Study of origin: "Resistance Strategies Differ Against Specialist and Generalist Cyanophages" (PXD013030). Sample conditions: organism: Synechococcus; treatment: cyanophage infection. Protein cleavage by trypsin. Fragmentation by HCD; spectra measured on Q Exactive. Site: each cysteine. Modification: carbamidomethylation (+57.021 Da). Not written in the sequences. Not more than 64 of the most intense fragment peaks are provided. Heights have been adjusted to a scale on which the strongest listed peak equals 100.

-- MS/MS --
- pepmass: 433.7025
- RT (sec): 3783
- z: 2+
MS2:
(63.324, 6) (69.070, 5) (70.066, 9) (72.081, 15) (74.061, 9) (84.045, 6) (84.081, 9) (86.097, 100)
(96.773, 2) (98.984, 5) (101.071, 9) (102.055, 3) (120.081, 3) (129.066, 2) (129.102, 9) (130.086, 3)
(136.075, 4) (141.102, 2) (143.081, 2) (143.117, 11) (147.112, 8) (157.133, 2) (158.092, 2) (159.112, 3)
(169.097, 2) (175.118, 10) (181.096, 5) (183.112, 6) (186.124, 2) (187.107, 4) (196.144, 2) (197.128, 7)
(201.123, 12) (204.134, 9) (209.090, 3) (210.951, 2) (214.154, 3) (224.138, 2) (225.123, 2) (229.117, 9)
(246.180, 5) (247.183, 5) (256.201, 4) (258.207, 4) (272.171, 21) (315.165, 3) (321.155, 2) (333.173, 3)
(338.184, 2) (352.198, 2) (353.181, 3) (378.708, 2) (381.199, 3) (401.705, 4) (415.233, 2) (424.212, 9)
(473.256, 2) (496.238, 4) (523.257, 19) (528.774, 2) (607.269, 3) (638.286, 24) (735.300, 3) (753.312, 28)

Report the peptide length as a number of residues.
Length: 7 residues.

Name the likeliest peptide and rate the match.
* IN[Deamidated]DGQYR: 0.99

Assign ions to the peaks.
84.045: imm(Q-NH3), 86.097: imm(L/I), 101.071: imm(Q), 136.075: imm(Y), 158.092: y1-NH3, 175.118: y1, 201.123: a2, 229.117: b2, 321.155: y2-NH3, 338.184: y2, 523.257: y4, 638.286: y5, 735.300: y6-H2O, 753.312: y6